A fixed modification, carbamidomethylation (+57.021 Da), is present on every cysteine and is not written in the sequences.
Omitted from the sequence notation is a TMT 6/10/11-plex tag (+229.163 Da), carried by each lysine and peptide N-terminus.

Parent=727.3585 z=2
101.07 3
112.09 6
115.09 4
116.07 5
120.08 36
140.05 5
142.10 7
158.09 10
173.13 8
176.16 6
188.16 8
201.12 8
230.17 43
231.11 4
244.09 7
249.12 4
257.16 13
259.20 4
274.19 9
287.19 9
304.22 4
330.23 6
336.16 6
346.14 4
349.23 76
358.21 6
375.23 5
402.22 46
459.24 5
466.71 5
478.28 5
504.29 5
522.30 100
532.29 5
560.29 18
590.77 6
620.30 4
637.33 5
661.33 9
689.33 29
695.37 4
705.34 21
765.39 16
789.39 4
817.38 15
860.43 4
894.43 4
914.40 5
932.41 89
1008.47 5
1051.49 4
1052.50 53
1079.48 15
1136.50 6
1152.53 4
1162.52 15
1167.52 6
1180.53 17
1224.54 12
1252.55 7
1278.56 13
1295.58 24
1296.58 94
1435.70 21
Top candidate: GDGTEQDFTVR
Est. probability: 0.99
Elemental formula: C58[13C]4H97N16[15N]O23; Theoretical neutral mass: 1452.7048 Da; Precursor mass error: -1.6 ppm; Matched intensity: 65%; Bonds covered: 9 of 10; Protein: Peptidase S1 domain-containing protein (NEMVEDRAFT_v1g1857, A7RMG1); Position in protein: 125-135; Protein's organism: Nematostella vectensis; Order taken from the database: V10-R11
Assigned peaks:
274.19	y2
375.23	y3
522.30	y4
637.33	y5
765.39	y6
894.43	y7
1052.50	y9
1167.52	y10
287.19	b1
402.22	b2
459.24	b3
560.29	b4
689.33	b5
817.38	b6
932.41	b7
1079.48	b8
1180.53	b9
158.09	y1-NH3
257.16	y2-NH3
358.21	y3-NH3
504.29	y4-H2O
620.30	y5-NH3
914.40	b7-H2O
1162.52	b9-H2O
259.20	a1
532.29	a4
661.33	a5
789.39	a6
1051.49	a8
1152.53	a9
173.13	int. TV-CO
201.12	int. TV
231.11	int. FT-H2O
244.09	int. QD
249.12	int. FT
101.07	imm. Q
112.09	imm. R-NH3
120.08	imm. F
230.17	intact tag

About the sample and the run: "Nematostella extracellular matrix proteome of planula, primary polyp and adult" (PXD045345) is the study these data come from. Sample from Nematostella vectensis. Sample details: material: decellularized mesoglea (extracellular matrix). The proteins underwent trypsin digestion. These spectra were measured on Q Exactive.